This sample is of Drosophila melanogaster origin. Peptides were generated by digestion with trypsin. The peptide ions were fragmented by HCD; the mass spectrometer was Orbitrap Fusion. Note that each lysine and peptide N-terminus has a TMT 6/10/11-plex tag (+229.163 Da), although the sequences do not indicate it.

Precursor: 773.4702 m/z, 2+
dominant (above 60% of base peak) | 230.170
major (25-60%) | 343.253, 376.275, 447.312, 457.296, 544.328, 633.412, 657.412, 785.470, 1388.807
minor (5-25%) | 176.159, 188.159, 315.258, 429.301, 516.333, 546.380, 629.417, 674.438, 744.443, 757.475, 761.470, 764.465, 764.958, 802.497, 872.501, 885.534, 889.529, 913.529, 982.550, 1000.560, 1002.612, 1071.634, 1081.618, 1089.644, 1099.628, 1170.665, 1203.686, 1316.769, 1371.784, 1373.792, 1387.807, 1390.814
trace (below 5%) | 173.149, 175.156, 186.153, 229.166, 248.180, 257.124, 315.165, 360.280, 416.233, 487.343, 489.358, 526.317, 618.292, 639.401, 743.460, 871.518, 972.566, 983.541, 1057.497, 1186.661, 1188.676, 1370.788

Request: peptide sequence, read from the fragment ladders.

Precursor (2+) at m/z 773.4702: neutral mass 1544.926 Da.

Reading from the C-terminal end, the y series starts at water plus a proton (19.018):
y1 376.275: +357.257 = K(+229.16)
y2 447.312: +71.037 = A
y3 546.380: +99.068 = V
y4 633.412: +87.032 = S
y5 761.470: +128.058 = Q
y6 889.529: +128.059 = Q
y7 1002.612: +113.083 = L/I
y8 1089.644: +87.032 = S
y9 1203.686: +114.042 = N
Last y ion to whole peptide (MH+): 342.25 = L/I with the terminal +229.16

b fragments, read from the N-terminus, starting with one proton (1.007):
b1 343.253: +342.246 = L/I with the terminal +229.16
b2 457.296: +114.043 = N
b3 544.328: +87.032 = S
b4 657.412: +113.084 = L/I
b5 785.470: +128.058 = Q
b6 913.529: +128.059 = Q
b7 1000.560: +87.031 = S
b8 1099.628: +99.068 = V
b9 1170.665: +71.037 = A
From: last b ion; to: whole peptide (MH+ - H2O); difference: 357.26 = K(+229.16)

We match the spectrum to LNSLQQSVAK, calculated mass 1544.929 Da. The steps do not tell L from I, so the letters chosen there are not shown by the ladders.

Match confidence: 99%
Fragment matches: 230.170 = cleaved tag, 257.124 = QQ internal, 315.165 = NSL internal, 315.258 = a1, 343.253 = b1, 376.275 = y1, 429.301 = a2, 447.312 = y2, 457.296 = b2, 516.333 = a3, 526.317 = b3-H2O, 544.328 = b3, 546.380 = y3, 629.417 = a4, 633.412 = y4, 639.401 = b4-H2O, 657.412 = b4, 743.460 = y5-H2O, 744.443 = y5-NH3, 757.475 = a5, 761.470 = y5, 764.465 = parent-H2O 2+, 764.958 = parent-NH3 2+, 785.470 = b5, 871.518 = y6-H2O, 872.501 = y6-NH3, 885.534 = a6, 889.529 = y6, 913.529 = b6, 972.566 = a7, 982.550 = b7-H2O, 983.541 = b7-NH3, 1000.560 = b7, 1002.612 = y7, 1071.634 = y8-H2O, 1081.618 = b8-H2O, 1089.644 = y8, 1099.628 = b8, 1170.665 = b9, 1186.661 = y9-NH3, 1203.686 = y9